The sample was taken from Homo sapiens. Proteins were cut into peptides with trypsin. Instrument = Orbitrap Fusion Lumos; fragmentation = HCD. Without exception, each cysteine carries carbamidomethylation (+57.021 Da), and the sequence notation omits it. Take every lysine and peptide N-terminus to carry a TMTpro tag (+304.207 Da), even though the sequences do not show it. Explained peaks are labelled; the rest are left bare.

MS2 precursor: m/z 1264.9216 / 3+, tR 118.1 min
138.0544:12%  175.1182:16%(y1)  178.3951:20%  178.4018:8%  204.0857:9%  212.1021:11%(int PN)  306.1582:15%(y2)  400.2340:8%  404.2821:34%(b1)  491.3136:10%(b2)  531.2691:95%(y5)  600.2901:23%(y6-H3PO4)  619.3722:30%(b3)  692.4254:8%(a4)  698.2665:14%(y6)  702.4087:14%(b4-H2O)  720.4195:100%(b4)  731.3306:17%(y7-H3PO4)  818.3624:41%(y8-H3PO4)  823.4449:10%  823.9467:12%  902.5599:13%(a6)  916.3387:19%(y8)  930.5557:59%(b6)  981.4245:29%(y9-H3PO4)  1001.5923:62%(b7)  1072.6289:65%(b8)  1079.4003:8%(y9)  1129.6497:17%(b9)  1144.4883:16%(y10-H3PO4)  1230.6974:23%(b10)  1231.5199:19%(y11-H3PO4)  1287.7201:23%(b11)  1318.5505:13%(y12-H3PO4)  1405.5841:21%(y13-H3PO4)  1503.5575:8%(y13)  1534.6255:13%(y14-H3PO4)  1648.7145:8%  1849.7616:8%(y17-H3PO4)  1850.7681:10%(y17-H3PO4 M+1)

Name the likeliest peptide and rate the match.
VSQTPIAAGTGPNFSLSDLESSSYYSMS[+79.9663]PGAMR [0.99]

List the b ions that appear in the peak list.
b1, b2, b3, b4, b6, b7, b8, b9, b10 and b11.